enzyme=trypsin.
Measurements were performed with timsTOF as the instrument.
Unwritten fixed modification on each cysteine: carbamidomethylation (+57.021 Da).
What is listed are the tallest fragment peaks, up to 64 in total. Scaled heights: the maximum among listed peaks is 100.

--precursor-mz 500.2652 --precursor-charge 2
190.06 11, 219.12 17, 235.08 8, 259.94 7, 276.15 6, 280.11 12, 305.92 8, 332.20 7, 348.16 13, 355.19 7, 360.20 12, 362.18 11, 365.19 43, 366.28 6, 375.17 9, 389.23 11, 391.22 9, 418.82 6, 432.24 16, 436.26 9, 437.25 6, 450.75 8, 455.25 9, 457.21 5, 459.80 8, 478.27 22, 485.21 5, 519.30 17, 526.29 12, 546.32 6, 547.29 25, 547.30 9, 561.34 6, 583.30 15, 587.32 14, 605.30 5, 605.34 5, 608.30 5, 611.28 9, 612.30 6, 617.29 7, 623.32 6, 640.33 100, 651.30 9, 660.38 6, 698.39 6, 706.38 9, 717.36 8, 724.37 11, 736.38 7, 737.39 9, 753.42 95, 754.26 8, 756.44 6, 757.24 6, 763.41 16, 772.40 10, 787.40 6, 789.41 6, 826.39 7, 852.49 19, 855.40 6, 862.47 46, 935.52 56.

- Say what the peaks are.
  219.12 is a2; 276.15 is y2; 332.20 is a3; 360.20 is b3; 365.19 is internal INH; 389.23 is y3; 457.21 is b4-NH3; 478.27 is internal INHL; 526.29 is y4; 583.30 is a5; 611.28 is b5; 623.32 is y5-NH3; 640.33 is y5; 706.38 is b6-H2O; 724.37 is b6; 736.38 is y6-NH3; 753.42 is y6; 852.49 is y7

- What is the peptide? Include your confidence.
  M[Oxidation]VINHLEK (99%)

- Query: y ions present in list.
  y2, y3, y4, y5, y6 and y7.